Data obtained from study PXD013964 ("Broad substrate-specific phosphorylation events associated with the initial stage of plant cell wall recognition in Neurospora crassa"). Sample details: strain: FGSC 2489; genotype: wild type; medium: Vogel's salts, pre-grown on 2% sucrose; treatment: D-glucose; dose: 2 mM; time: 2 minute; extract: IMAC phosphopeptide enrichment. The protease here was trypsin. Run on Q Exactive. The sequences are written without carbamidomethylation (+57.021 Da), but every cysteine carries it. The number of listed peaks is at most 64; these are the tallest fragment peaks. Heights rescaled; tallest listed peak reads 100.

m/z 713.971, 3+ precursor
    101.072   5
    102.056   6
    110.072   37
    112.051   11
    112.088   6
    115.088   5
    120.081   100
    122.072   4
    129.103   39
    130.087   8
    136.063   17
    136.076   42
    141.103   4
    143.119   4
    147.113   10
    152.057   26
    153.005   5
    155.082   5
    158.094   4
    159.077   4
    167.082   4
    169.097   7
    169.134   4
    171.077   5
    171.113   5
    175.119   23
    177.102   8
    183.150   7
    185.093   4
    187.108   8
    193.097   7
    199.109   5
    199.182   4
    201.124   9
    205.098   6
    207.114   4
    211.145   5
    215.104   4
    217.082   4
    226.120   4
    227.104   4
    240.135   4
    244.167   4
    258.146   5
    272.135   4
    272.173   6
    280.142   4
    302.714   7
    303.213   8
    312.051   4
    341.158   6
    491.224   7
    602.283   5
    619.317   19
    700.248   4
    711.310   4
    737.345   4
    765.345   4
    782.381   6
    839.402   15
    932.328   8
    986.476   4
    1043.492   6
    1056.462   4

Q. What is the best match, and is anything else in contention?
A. RDS[Phospho]GFGYSFGFGYGGSDRK [0.95]

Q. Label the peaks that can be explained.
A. 120.081 is F immonium | 136.076 is Y immonium | 129.103 is y1-H2O | 619.317 is y6 | 839.402 is y8 | 147.113 is y1 | 932.328 is b8-H2O | 177.102 is internal-GF-CO | 303.213 is y2 | 130.087 is y1-NH3 | 782.381 is y7 | 1043.492 is y10 | 205.098 is internal-GF | 341.158 is b3-H3PO4 | 112.088 is R-NH3 immonium | 1056.462 is b10-H3PO4 | 700.248 is b6 | 986.476 is y9 | 272.135 is b2

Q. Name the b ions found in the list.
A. b2 and b6.

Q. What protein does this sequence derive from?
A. G domain-containing protein (NCU09174, Q7S341), residues 243 to 261.